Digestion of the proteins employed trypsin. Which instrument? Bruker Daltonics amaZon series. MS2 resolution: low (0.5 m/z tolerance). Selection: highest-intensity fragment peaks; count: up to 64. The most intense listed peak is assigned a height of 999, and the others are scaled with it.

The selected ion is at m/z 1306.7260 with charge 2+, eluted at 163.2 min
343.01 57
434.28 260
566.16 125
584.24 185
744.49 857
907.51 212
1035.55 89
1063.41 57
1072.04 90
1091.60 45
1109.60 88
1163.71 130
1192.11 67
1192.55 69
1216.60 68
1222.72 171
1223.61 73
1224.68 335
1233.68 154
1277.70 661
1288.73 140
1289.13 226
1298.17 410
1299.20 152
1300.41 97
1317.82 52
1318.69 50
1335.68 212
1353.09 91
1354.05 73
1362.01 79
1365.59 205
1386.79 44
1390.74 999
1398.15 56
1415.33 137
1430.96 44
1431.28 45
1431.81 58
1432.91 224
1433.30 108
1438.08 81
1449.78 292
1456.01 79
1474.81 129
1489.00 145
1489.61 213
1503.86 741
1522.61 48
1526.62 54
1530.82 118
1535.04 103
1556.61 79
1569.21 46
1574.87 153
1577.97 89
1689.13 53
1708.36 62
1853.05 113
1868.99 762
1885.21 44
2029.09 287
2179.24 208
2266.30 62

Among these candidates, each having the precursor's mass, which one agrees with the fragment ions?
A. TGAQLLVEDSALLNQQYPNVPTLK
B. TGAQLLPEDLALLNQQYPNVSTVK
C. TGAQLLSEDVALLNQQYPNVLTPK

TGAQLLPEDLALLNQQYPNVSTVK (B). The number of matched b and y ions is 4 for A, 21 for B and 4 for C.

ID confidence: 0.99
Labelled peaks: 1390.74 is y12 | 744.49 is y7 | 1868.99 is b17 | 1503.86 is y13 | 1277.70 is y11 | 1298.17 is precursor-H2O²⁺ | 1449.78 is b14 | 2029.09 is y18 | 434.28 is y4 | 1432.91 is b14-NH3 | 907.51 is y8 or b9-H2O | 1335.68 is b13 | 2179.24 is b20 | 584.24 is b6 | 1222.72 is b12 | 1574.87 is y14 | 1163.71 is y10 | 1072.04 is y19²⁺ | 1577.97 is b15 | 1035.55 is y9 | 1109.60 is b11 | 1223.61 is b12+i | 1192.11 is y21²⁺ | 2266.30 is b21 | 1431.81 is b14-H2O | 1317.82 is b13-H2O | 1091.60 is b11-H2O